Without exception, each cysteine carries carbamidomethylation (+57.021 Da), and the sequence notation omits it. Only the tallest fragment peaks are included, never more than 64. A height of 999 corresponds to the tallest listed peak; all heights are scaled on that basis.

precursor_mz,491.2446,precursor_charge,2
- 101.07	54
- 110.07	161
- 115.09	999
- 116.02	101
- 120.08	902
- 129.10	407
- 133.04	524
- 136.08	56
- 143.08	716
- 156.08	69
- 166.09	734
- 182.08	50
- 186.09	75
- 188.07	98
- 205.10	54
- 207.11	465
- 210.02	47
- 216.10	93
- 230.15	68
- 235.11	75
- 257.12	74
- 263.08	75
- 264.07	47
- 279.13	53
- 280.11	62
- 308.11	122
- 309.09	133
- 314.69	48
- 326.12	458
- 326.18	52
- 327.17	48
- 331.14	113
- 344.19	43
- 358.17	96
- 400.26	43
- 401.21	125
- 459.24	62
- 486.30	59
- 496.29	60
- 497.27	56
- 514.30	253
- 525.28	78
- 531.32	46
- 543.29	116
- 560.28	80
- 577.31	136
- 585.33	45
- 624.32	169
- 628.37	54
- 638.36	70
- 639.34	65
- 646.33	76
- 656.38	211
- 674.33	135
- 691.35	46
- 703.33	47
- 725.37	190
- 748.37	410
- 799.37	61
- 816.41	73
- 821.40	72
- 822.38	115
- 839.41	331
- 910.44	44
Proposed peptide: AANTKGICF (near certain, 99%)
Elemental formula: C42H68N12O13S
Mass error: -0.3 ppm
Matched intensity: 66%
Backbone bonds with an ion: 7 of 8
Protein's organism: Homo sapiens
Ions assigned:
166.09  y1
326.12  y2
624.32  y5
725.37  y6
839.41  y7
910.44  y8
143.08  b2
257.12  b3
358.17  b4
543.29  b6
656.38  b7
816.41  b8
308.11  y2-18
821.40  y7-18
822.38  y7-17
525.28  b6-18
638.36  b7-18
639.34  b7-17
799.37  b8-17
115.09  a2
628.37  a7
186.09  int AN
216.10  int NT
230.15  int TK
326.18  int NTK-18
331.14  int GIC
344.19  int NTK
400.26  int TKGI
401.21  int NTKG
459.24  int KGIC
120.08  immonium F
133.04  immonium C(cam)

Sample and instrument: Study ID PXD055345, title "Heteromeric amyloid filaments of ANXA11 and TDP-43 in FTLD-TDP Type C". Sample source (organism): Homo sapiens. Experimental condition: material: prefrontal cortex, sarkosyl-insoluble filament extract; clinical group: FTLD-TDP type C; extract: sarkosyl-insoluble, chymotrypsin digest; fraction: 3. The digestion used chymotrypsin. Which instrument and fragmentation? Q Exactive Plus and HCD.